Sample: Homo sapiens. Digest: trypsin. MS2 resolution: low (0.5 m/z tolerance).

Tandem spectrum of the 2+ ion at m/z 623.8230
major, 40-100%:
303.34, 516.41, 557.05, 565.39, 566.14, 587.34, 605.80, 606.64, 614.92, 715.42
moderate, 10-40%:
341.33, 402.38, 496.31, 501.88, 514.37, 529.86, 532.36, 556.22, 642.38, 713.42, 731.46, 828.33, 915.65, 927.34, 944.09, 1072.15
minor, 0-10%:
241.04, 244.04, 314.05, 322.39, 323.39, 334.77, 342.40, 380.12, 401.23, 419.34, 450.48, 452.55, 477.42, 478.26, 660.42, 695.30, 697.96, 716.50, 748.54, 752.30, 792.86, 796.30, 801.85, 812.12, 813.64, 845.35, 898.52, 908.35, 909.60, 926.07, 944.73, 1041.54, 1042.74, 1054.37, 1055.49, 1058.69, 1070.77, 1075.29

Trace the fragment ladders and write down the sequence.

With m/z 623.8230 and charge 2+, the precursor has a neutral mass of 1245.631 Da.

The y ladder begins at 19.018 (water plus a proton) and is read from the C-terminus:
y2 303.34: +284.32 = possibly F + H, or H + M(+15.99), or K/Q + R (order not shown)
y3 402.38: +99.04 = V
y4 516.41: +114.03 = N
y5 587.34: +70.93 = A
y6 715.42: +128.08 = K/Q
y8 915.65: +200.23 = possibly A + E, or L/I + S, or T + V (order not shown)
y 1058.69: +143.04 = a gap, not read here
Whole peptide (MH+) minus the last y ion: 187.95 = possibly G + M, or S + T (order not shown)

b ladder as read from the N-terminus, with a proton (1.007) as the base:
b 419.34: +418.33 = a gap, not read here
b 532.36: +113.02 = L/I
b 660.42: +128.06 = K/Q
b 731.46: +71.04 = A
b 845.35: +113.89 = N
b 944.73: +99.38 = V
The last b ion falls 283.90 short of MH+ minus water, which corresponds to possibly F + H, or H + M(+15.99), or K/Q + R (order not shown)

From b 419.34, y 915.65 and the neutral mass: 87.34 = S

These steps get as far as [gap 187.95][gap 143.04]SL(K/Q)ANV[gap 284.32], leaving the gaps open. I and L are not distinguished.

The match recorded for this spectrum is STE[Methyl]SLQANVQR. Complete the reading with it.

ST accounts for the 187.95 gap (calc. 188.080).
E[Methyl] accounts for the 143.04 gap (calc. 143.058).
QR accounts for the 284.32 gap (calc. 284.160).
The whole peptide comes to 1245.631 Da, against 1245.631 measured.

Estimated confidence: fairly confident
Peak annotations: 303.34 y2; 402.38 y3; 516.41 y4; 587.34 y5; 715.42 y6; 915.65 y8; 1058.69 y9; 529.86 y9++; 419.34 b4; 532.36 b5; 660.42 b6; 731.46 b7; 845.35 b8; 944.73 b9; 898.52 y8-NH3; 1041.54 y9-NH3; 401.23 b4-H2O; 514.37 b5-H2O; 642.38 b6-H2O; 713.42 b7-H2O; 1055.49 b10-NH3; 828.33 y7 or b8-NH3; 614.92 prec-H2O++; 716.50 y6 iso1